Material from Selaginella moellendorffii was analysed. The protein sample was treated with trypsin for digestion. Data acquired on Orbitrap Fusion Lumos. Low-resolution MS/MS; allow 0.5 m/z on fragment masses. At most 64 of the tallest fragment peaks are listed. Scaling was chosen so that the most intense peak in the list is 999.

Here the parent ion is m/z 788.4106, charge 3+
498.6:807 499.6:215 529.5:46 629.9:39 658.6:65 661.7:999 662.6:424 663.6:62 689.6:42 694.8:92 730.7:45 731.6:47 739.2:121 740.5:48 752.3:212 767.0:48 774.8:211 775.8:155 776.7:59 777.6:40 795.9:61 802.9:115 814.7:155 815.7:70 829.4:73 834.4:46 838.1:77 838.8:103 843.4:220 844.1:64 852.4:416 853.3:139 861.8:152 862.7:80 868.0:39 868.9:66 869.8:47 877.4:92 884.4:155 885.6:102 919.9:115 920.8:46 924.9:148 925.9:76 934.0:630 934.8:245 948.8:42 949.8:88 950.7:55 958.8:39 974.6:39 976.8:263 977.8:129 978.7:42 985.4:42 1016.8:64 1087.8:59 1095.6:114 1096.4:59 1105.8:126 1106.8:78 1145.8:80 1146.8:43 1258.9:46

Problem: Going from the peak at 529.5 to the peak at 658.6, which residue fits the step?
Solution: With a residue mass of 129.0, glutamate (E) matches the gap of 129.1.

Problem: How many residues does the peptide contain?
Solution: 21 amino acid residues.

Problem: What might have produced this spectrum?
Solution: SKEALEGVAMELEDSLYPLLR
Probability correct: 99%

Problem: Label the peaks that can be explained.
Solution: y4 at 498.6, y4 M+1 at 499.6, b5 at 529.5, b6 at 658.6, y5 at 661.7, y5 M+1 at 662.6, b13²⁺ at 694.8, b14²⁺ at 752.3, y6 at 774.8, b8 at 814.7, b8 M+1 at 815.7, y7 at 861.8, y7 M+1 at 862.7, y8-H2O at 958.8, y17²⁺ at 974.6, y8 at 976.8, y8 M+1 at 977.8, b10 at 1016.8, y9-H2O at 1087.8, y9 at 1105.8, y9 M+1 at 1106.8, b11 at 1145.8, b11 M+1 at 1146.8, b12 at 1258.9

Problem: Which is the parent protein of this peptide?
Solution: malate dehydrogenase (NADP(+)) (SELMODRAFT_175392, D8RY96), residues 145 to 165 (not unique: other genes encoding it, 1).

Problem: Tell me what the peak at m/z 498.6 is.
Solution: Peak at m/z 498.6, assigned y4: the last 4 residues (PLLR), charge 1+.

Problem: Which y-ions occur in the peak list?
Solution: y4, y5, y6, y7, y8, y9 and y17.

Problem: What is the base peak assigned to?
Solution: That peak, m/z 661.7, is y5: the last 5 residues (YPLLR), charge 1+.